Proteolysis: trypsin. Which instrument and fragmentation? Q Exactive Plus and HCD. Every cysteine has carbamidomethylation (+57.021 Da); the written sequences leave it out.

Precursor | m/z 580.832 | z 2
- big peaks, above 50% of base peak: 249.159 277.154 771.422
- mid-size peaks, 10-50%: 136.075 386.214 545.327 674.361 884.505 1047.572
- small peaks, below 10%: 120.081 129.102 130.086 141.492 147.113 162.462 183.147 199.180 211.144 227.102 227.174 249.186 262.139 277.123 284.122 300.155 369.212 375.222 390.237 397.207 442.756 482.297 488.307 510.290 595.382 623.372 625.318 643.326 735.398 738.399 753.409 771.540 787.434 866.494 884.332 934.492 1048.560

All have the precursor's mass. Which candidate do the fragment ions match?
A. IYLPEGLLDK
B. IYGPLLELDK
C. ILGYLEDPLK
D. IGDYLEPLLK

A
A count of matched b and y ions gives 12 for A, 7 for B, 4 for C and 2 for D.

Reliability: 99%
Peak annotations:
ion	m/z
y1	147.113
y2	262.139
y3	375.222
y4	488.307
y5	545.327
y7	771.422
y7^2	386.214
y8	884.505
y8^2	442.756
y9	1047.572
b2	277.154
b3	390.237
y1-H2O	129.102
y1-NH3	130.086
y7-H2O	753.409
y8-H2O	866.494
a2	249.159
int LP-CO	183.147
int LL-CO	199.180
int LP	211.144
int PE	227.102
int LL	227.174
int PEG	284.122
int EGL	300.155
int LPEG	397.207
int PEGLL	510.290
int PEGLLD	625.318
imm Y	136.075